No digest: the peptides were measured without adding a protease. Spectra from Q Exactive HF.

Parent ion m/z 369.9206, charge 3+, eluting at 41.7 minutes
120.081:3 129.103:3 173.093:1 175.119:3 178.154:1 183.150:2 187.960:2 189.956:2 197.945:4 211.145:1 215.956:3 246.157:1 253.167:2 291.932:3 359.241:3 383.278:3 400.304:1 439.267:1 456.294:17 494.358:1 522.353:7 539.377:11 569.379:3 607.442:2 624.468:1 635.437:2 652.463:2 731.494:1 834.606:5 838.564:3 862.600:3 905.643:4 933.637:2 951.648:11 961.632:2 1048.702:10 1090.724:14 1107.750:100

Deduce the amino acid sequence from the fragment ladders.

The neutral mass is 1106.740 Da for the 3+ precursor at m/z 369.9206.

y ions: C-terminus first, starting mass water plus a proton (19.018):
y1 175.119: +156.101 = R
y2 246.157: +71.038 = A
y3 359.241: +113.084 = L/I
y4 456.294: +97.053 = P
y5 569.379: +113.085 = L/I
y7 838.564: +269.185 = maybe L/I + R; order not shown
y8 951.648: +113.084 = L/I
Intact peptide (MH+) less the final y ion: 156.10 = R

Take a proton (1.007) as the start and read the b series from the N-terminus:
b? 383.278: +382.271 = an unassigned stretch
b? 539.377: +156.099 = R
b? 652.463: +113.086 = L/I
b? 862.600: +210.137 = maybe L/I + P; order not shown
b? 933.637: +71.037 = A
From the last b ion up to MH+ less water: 156.10 = R

From b 383.278, y 838.564 and the neutral mass: 113.09 = L/I

Matched to RLIRIPLAR, 1106.740 Da calc. Note that the steps do not separate L from I.

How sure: very high
Annotation: {"y1": 175.119, "y2": 246.157, "b2-NH3": 253.167, "y3": 359.241, "b3": 383.278, "y4-NH3": 439.267, "y4": 456.294, "b4-NH3": 522.353, "b4": 539.377, "y5": 569.379, "a5": 624.468, "b5-NH3": 635.437, "b5": 652.463, "a7": 834.606, "y7": 838.564, "b7": 862.600, "a8": 905.643, "b8": 933.637, "y8": 951.648, "precursor": 1107.750}